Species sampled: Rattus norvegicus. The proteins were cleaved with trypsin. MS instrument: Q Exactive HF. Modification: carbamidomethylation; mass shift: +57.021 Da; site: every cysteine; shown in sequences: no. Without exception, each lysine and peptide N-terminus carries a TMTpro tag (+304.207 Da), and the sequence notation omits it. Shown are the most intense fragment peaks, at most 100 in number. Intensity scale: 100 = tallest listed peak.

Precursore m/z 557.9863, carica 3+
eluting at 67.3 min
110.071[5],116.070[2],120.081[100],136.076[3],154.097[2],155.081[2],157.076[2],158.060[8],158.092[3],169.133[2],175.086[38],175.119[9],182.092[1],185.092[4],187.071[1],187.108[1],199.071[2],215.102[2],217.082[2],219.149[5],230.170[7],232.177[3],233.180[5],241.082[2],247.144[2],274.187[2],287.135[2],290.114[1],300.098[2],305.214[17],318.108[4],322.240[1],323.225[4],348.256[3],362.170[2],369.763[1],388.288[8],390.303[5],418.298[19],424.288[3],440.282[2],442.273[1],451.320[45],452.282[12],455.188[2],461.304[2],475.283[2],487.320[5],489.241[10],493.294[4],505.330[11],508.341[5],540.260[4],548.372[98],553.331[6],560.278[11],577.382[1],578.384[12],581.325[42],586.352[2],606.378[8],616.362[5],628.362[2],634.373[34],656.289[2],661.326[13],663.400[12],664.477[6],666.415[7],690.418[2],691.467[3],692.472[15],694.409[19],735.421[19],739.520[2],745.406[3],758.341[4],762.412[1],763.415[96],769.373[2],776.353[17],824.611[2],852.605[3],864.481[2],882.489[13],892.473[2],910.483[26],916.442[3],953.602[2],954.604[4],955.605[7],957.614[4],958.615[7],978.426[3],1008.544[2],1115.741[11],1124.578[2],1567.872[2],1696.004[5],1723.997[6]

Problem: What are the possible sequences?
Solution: LSEEFVDPK
Confidence in the match: firm
Not ruled out: none close

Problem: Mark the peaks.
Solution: {"Imm-F": 120.081, "y2": 548.372, "b4": 763.415, "y1": 451.320, "b3": 634.373, "b5": 910.483, "b1": 418.298, "a4": 735.421, "intact tag": 305.214, "a5": 882.489, "y3": 663.400, "b2": 505.330, "a3": 606.378, "a1": 390.303, "b2-H2O": 487.320, "int FV-CO": 219.149, "b3-H2O": 616.362, "b4-H2O": 745.406, "b7": 1124.578, "int SE-H2O": 199.071, "int SE": 217.082, "int VD": 215.102, "int FVD": 362.170, "int FV": 247.144, "b5-H2O": 892.473, "int VD-CO": 187.108}

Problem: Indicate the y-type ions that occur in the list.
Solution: y1, y2 and y3.

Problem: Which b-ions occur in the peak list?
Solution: b1, b2, b3, b4, b5 and b7.

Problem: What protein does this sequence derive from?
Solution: Vang-like protein 2 (Vangl2, P84889), residues 499 to 507.

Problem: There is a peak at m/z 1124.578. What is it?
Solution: Assignment for m/z 1124.578: b7, i.e. the first 7 residues (LSEEFVD), charge 1+.